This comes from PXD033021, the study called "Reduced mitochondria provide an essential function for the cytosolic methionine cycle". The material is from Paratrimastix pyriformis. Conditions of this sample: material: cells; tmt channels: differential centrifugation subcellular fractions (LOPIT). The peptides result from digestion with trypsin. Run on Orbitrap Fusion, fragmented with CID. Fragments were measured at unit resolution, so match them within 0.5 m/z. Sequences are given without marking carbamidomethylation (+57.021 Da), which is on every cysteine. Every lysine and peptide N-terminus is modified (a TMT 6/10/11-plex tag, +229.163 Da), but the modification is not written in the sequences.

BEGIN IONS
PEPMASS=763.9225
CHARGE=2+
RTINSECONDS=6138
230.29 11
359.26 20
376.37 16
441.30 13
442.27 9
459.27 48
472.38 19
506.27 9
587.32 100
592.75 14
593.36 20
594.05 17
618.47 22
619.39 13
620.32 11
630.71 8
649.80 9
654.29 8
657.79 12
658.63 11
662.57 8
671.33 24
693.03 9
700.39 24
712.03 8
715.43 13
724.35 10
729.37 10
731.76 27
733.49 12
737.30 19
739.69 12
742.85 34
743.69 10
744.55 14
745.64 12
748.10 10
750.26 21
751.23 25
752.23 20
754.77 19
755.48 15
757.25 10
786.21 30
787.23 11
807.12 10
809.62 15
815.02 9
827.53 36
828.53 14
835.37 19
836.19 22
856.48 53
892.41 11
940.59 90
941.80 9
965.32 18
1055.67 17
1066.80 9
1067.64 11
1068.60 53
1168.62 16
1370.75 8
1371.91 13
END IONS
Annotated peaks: {"y4": 459.27, "y6": 671.33, "y8": 827.53, "y9": 940.59, "y10": 1055.67, "y11": 1168.62, "b1": 359.26, "b2": 472.38, "b3": 587.32, "b4": 700.39, "b6": 856.48, "b8": 1068.60, "y4-H2O": 441.30, "a5": 729.37, "y8 iso1": 828.53}
Suggested sequence: EIDIGVPDQVGR
Posterior probability: 0.99
Elemental formula: C63[13C]4H112N17[15N]O22
Theoretical neutral mass: 1525.8303 Da
Error: +0.1 ppm
Matched intensity: 44%
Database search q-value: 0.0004
Protein's organism: Paratrimastix pyriformis